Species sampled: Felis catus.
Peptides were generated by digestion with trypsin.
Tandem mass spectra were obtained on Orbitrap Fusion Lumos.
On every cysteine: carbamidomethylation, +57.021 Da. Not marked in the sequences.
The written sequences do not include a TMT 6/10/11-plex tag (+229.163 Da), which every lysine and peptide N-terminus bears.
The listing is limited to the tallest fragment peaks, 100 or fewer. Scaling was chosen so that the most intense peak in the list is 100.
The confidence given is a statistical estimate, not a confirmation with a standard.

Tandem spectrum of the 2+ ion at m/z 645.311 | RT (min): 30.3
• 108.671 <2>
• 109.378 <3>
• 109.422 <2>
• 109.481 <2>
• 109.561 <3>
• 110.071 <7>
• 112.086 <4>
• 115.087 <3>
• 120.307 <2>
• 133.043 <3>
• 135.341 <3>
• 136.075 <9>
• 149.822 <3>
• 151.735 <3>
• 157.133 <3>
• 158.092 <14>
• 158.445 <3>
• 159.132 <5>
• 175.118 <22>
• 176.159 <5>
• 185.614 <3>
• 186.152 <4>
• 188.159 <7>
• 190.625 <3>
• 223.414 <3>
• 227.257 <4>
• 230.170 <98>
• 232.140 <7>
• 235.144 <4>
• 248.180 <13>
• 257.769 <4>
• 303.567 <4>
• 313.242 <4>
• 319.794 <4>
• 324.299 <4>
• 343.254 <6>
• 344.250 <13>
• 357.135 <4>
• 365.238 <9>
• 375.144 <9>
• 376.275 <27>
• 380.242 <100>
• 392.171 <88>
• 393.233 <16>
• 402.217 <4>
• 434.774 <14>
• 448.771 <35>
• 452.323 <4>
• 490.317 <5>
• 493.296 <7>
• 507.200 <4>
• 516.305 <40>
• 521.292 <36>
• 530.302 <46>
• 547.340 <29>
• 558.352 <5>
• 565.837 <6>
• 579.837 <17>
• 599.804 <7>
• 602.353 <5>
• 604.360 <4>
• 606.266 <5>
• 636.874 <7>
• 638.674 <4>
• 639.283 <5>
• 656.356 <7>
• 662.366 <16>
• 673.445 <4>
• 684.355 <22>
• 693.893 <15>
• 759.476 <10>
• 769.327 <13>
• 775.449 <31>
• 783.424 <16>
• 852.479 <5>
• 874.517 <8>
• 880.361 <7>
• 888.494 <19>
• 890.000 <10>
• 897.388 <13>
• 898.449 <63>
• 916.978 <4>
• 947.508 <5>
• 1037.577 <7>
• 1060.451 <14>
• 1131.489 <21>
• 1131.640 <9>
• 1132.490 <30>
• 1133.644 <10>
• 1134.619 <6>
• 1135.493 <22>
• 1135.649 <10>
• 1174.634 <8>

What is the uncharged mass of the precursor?
1288.607 Da, which is the difference m/z − 1.00728 multiplied by 2.

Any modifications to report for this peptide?
No modifications to list.

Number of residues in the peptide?
8 residues.

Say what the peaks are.
175.118	y1 +R
232.140	y2 +G
392.171	y3 +C
507.200	y4 +D
606.266	y5 +V
769.327	y6 +Y
897.388	y7 +Q
393.233	b1 +Y
521.292	b2 +Q
684.355	b3 +Y
783.424	b4 +V
898.449	b5 +D
158.092	y1-NH3
375.144	y3-NH3
880.361	y7-NH3
365.238	a1
493.296	a2
656.356	a3
112.086	imm. R-NH3
133.043	imm. C(cam)
136.075	imm. Y
230.170	cleaved tag

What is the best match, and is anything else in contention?
YQYVDCGR (very high, 99%)

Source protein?
Transmembrane protein 106B (TMEM106B, A0ABI7W061), residues 249 to 256.

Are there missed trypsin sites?
The peptide contains none.

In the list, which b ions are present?
b1, b2, b3, b4 and b5.